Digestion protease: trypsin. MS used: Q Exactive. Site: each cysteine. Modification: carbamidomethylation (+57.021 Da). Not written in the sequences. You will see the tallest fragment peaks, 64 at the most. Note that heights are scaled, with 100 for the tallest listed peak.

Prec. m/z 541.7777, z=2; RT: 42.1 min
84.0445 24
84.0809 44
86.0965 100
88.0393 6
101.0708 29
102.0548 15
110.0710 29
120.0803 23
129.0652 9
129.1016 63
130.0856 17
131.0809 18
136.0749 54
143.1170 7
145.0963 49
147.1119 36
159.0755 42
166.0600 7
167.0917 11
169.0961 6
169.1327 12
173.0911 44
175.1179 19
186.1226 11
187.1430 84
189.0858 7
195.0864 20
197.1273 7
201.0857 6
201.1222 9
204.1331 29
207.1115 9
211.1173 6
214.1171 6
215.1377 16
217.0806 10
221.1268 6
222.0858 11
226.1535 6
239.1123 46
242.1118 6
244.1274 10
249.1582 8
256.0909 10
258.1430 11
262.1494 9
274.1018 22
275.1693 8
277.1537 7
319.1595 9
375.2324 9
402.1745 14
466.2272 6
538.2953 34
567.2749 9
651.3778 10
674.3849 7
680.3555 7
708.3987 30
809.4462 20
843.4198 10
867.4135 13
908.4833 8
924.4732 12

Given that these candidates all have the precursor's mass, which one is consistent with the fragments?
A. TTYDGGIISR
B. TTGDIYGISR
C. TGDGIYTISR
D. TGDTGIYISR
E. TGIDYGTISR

D; TGDTGIYISR.

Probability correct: 99%
Peak identities: 86.0965 [imm(L/I)] | 88.0393 [imm(D)] | 131.0809 [a2] | 136.0749 [imm(Y)] | 159.0755 [b2] | 175.1179 [y1] | 256.0909 [b3-18] | 262.1494 [y2] | 274.1018 [b3] | 375.2324 [y3] | 538.2953 [y4] | 651.3778 [y5] | 708.3987 [y6] | 809.4462 [y7] | 924.4732 [y8]